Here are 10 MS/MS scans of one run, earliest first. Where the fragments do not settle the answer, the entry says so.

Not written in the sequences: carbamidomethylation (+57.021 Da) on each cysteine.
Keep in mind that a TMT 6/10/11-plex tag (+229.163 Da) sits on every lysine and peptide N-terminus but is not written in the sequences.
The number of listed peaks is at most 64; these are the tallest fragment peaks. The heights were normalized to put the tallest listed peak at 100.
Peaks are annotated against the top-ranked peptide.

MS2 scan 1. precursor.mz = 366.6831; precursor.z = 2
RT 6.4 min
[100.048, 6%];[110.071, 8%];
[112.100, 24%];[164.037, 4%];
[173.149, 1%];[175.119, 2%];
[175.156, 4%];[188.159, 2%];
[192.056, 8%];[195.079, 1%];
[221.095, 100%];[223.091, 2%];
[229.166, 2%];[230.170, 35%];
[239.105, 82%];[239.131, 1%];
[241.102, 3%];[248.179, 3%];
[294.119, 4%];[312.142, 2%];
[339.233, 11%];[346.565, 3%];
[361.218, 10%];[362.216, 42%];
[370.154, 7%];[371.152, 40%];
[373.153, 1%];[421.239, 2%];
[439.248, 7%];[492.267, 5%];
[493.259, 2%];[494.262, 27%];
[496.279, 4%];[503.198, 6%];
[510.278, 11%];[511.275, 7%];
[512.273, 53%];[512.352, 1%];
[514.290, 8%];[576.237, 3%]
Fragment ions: -
What it could be: unidentified

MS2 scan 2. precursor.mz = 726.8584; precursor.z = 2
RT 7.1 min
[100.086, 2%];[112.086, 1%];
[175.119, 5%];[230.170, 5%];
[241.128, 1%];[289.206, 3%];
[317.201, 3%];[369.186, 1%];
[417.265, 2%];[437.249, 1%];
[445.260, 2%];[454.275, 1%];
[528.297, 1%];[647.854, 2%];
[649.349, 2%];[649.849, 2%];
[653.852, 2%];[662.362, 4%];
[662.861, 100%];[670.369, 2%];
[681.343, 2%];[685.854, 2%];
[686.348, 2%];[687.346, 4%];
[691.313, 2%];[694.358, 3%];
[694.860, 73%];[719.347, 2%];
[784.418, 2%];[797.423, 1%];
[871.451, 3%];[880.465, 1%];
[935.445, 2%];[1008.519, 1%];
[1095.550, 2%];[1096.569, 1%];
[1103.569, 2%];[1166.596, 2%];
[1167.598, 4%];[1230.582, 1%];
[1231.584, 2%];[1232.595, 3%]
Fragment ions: 175.12 = y1; 719.35 = y6; 317.20 = b1; 445.26 = b3; 935.45 = b8; 454.28 = y4-CH4SO; 797.42 = y8-CH4SO; 528.30 = b4-CH4SO; 670.37 = b6-CH4SO; 784.42 = b7-CH4SO; 871.45 = b8-CH4SO; 289.21 = a1; 417.27 = a3; 694.86 = precursor-CH4SO 2+; 112.09 = Imm-R-NH3; 230.17 = intact tag
What it could be:
1. SGAM(ox)AANSPVM(ox)R - high, 90%
Molecular formula: C55[13C]4H102N17[15N]O20S2
Matched intensity: 41%
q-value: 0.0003
From protein: Phosphoribosylformylglycinamidine synthase subunit PurQ (purQ, A0A3T1CH84)
Location: 62-73

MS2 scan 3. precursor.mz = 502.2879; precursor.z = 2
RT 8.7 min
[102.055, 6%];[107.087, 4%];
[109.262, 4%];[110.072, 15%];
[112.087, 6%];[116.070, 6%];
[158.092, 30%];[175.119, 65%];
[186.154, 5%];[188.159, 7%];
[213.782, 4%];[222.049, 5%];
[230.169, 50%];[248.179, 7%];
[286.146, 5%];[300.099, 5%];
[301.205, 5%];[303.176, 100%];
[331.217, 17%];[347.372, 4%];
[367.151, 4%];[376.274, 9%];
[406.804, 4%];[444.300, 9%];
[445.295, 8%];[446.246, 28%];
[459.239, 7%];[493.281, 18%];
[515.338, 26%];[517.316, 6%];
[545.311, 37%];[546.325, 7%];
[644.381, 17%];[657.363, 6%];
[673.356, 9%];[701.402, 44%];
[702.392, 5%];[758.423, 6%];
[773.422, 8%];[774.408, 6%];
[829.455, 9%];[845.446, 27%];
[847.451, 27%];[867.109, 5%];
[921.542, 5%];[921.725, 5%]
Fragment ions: 175.12 = y1; 303.18 = y3; 673.36 = y7; 331.22 = b1; 444.30 = b2; 515.34 = b3; 701.40 = b5; 758.42 = b6; 829.46 = b7; 158.09 = y1-NH3; 286.15 = y3-NH3; 493.28 = precursor-H2O 2+; 112.09 = Imm-R-NH3; 230.17 = intact tag
What it could be:
1. TLAADGAR - moderate, 70%

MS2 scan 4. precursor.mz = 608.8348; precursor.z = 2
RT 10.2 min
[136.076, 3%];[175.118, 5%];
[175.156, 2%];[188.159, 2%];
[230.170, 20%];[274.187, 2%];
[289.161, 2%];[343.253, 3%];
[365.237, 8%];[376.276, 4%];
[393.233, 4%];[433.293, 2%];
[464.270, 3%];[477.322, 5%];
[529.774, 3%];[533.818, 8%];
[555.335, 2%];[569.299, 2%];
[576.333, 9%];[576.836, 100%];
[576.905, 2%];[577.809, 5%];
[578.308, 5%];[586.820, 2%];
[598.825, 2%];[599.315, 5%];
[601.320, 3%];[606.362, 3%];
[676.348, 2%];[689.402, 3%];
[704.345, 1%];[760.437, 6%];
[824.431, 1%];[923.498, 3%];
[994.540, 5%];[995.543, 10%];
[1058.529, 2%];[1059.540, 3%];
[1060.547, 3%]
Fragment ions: 175.12 = y1; 274.19 = y2; 824.43 = y7; 393.23 = b1; 365.24 = a1; 136.08 = Imm-Y; 230.17 = intact tag
What it could be:
1. YQHIGDVR - very low, 35%

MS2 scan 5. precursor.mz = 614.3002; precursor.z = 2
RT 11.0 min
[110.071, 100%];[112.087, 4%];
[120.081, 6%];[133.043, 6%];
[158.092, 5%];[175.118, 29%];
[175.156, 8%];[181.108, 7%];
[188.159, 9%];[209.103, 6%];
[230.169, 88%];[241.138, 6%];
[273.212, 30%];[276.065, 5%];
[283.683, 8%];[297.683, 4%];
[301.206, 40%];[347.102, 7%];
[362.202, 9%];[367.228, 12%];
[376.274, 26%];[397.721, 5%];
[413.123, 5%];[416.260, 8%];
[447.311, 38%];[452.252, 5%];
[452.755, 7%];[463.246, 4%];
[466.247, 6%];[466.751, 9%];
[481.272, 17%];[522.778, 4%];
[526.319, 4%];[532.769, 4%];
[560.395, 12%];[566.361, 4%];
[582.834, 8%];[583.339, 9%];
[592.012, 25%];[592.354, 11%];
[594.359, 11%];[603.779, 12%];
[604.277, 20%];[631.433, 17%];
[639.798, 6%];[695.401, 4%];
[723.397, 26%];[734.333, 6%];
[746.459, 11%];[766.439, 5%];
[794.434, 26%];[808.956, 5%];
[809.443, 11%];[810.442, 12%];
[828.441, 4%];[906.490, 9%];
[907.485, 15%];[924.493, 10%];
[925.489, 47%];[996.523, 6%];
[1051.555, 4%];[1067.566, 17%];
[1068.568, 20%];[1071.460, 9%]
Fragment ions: 175.12 = y1; 734.33 = b4; 158.09 = y1-NH3; 463.25 = a2; 112.09 = Imm-R-NH3; 120.08 = Imm-F; 133.04 = Imm-C(cam); 230.17 = intact tag
What it could be:
1. TCENFTAR - low, 45%

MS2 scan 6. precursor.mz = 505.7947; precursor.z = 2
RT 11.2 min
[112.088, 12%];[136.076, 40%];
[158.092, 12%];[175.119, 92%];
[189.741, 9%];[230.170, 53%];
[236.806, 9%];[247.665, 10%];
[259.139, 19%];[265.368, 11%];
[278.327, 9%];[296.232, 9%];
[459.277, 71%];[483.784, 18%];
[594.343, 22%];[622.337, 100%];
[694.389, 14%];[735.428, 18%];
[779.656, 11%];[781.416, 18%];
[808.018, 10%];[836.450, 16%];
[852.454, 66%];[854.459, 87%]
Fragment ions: 175.12 = y1; 694.39 = y6; 459.28 = b3; 622.34 = b4; 735.43 = b5; 158.09 = y1-NH3; 259.14 = y2-NH3; 594.34 = a4; 112.09 = Imm-R-NH3; 136.08 = Imm-Y; 230.17 = intact tag
What it could be:
1. SAAYITR - high, 85%
Molecular formula: C42[13C]4H76N11[15N]O13
Matched intensity: 61%
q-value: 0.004
From protein: S-adenosylmethionine synthase (metK, A0A3T1CEF6)
Location: 295-301

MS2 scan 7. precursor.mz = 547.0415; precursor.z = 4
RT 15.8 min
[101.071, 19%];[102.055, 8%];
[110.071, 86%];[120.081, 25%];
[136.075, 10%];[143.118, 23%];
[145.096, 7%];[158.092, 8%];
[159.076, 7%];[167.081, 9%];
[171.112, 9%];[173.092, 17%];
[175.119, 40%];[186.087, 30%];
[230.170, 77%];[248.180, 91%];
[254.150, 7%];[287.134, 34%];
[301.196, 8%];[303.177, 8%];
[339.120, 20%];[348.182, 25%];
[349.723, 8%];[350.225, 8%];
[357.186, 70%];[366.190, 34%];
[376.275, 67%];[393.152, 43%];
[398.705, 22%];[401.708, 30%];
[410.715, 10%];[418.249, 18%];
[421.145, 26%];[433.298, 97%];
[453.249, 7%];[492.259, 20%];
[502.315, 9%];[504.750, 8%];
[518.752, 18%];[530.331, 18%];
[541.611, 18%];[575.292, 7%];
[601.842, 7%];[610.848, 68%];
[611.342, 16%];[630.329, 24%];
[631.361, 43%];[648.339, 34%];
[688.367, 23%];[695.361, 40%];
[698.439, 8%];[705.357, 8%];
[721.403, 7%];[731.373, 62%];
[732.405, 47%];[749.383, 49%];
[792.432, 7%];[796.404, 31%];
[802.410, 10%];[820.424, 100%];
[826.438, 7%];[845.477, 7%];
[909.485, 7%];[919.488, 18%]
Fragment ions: -
What it could be: unassigned

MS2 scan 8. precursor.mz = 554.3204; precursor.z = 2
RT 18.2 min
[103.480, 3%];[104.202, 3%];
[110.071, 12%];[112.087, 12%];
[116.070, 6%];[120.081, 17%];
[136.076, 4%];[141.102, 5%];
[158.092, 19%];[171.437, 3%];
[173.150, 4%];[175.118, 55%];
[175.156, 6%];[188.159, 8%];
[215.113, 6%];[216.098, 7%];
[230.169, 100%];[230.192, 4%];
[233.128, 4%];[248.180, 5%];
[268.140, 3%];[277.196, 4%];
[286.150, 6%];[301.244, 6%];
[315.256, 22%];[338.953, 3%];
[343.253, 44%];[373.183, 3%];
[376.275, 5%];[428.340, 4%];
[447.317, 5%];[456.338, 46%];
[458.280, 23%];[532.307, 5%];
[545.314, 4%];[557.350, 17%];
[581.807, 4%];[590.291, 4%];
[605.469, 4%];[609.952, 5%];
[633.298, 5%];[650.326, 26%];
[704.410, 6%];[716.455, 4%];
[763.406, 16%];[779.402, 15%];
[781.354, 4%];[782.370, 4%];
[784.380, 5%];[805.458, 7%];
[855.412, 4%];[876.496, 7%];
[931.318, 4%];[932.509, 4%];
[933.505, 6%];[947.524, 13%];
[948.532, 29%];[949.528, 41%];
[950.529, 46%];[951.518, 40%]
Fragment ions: 175.12 = y1; 779.40 = y7; 458.28 = b2; 557.35 = b3; 704.41 = b4; 805.46 = b5; 876.50 = b6; 158.09 = y1-NH3; 215.11 = y2-NH3; 286.15 = y3-NH3; 301.24 = a1; 545.31 = precursor-H2O 2+; 112.09 = Imm-R-NH3; 120.08 = Imm-F; 230.17 = intact tag
What it could be:
1. VEVFTAGR - high, 90%
Molecular formula: C47[13C]4H83N12[15N]O14
Matched intensity: 38%
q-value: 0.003
From protein: Dehydrogenase (D0Y83_12455, A0A5P6NDN0)
Location: 632-639

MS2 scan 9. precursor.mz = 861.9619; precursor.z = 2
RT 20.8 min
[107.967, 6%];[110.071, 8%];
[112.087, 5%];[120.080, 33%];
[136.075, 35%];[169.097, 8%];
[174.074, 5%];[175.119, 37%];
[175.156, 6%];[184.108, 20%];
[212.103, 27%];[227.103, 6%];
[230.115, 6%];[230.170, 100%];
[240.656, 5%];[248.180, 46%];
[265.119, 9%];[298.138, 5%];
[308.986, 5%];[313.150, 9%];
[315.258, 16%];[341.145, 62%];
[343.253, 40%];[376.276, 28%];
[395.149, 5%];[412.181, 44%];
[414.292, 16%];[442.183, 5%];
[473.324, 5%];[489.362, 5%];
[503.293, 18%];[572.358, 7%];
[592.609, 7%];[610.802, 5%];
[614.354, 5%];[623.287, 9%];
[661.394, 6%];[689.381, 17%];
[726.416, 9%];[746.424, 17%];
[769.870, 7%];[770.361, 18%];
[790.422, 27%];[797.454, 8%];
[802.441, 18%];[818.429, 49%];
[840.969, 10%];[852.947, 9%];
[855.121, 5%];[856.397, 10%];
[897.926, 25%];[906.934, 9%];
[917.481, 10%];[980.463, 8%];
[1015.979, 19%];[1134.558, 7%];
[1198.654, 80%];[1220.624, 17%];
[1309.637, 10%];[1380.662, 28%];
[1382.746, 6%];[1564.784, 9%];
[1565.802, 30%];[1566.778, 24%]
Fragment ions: 175.12 = y1; 503.29 = y4; 802.44 = y7; 1309.64 = y12; 1380.66 = y13; 343.25 = b1; 414.29 = b2; 572.36 = b4; 1220.62 = b10; 315.26 = a1; 852.95 = precursor-H2O 2+; 212.10 = int(AGT-H2O); 230.12 = int(AGT); 112.09 = Imm-R-NH3; 136.08 = Imm-Y; 230.17 = intact tag
What it could be:
1. LAGTYGEGIELQSR - moderate, 75%

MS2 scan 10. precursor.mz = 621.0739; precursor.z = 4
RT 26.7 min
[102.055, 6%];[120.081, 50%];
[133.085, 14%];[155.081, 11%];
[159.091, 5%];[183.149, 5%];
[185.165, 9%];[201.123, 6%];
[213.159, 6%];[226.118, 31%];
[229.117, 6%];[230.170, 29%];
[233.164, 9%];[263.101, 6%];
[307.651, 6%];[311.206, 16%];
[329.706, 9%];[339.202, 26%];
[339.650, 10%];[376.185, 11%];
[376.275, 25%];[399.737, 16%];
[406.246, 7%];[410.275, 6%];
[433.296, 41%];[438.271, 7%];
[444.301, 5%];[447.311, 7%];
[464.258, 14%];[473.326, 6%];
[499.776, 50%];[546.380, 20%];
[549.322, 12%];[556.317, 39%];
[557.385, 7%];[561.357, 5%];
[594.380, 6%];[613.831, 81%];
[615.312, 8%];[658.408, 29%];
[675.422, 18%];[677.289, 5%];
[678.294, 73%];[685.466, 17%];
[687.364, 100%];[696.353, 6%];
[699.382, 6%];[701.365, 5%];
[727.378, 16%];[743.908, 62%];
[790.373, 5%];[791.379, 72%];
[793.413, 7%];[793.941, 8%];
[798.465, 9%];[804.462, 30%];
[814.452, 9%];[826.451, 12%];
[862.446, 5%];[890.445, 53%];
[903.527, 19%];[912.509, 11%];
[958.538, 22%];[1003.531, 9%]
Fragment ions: -
What it could be: unidentified

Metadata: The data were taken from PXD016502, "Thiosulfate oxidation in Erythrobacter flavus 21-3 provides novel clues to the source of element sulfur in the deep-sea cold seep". Species of origin: Qipengyuania flava. The study asks how the cold-seep bacterium Erythrobacter flavus 21-3, which lacks the Sox complex, oxidises thiosulfate and makes zero-valent sulfur. TMT proteomics compared cells grown in 2216E medium with or without 40 mM thiosulfate, harvested at 18 h and 36 h, in three biological replicates. Candidate genes were then tested with knockout mutants. Experimental condition: strain: 21-3; genome: CP032228; material: cells; genotype: wild type; medium: 2216E marine broth in artificial seawater. Proteolysis was carried out with trypsin. Acquisition details: instrument Q Exactive Plus, fragmentation HCD.